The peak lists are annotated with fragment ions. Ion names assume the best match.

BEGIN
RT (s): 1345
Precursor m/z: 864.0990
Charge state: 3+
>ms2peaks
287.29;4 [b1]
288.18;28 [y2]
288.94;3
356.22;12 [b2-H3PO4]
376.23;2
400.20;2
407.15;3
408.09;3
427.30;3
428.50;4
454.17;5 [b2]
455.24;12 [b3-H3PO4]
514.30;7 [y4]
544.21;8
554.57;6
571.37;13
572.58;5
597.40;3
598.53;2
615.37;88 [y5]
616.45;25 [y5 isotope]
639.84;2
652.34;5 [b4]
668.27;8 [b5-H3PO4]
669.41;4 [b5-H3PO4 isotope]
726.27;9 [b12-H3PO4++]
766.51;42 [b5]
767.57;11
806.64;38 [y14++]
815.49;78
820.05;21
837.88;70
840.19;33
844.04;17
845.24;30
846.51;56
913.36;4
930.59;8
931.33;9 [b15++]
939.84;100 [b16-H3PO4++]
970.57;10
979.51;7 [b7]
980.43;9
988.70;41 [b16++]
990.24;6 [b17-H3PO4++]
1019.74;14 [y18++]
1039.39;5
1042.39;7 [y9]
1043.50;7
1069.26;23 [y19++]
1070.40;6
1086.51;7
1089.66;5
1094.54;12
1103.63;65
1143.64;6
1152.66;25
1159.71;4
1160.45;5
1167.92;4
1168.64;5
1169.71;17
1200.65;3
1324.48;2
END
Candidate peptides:
1. [TMT6plex]-GS[Phospho]VVNVNPTNTRPQSDTPEIR [99%]
Molecular formula: C102[13C]4H178N32[15N]O40P | Precursor error: +0.0 ppm | Intensity explained: 46% | Bond coverage: 11 of 20 | Protein match: Mitogen-activated protein kinase kinase kinase kinase 4 (MAP4K4, O95819) | Species: Homo sapiens | Order taken from the database: V6-N7, P8-R12, P13-S15, P18-E19, I20-R21

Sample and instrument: Organism(s): Homo sapiens. Sample details: strain: ALL-5 primary acute lymphoblastic leukemia cells; material: cells (G1 phase, elutriated); health: acute lymphoblastic leukemia; medium: Iscove's Modified Dulbecco's Medium with supplements; extract: phosphopeptide enriched (TiO2 and Fe-NTA). The sample was digested using trypsin. The measurements were made on Orbitrap Fusion Lumos. Low-resolution MS/MS; allow 0.5 m/z on fragment masses.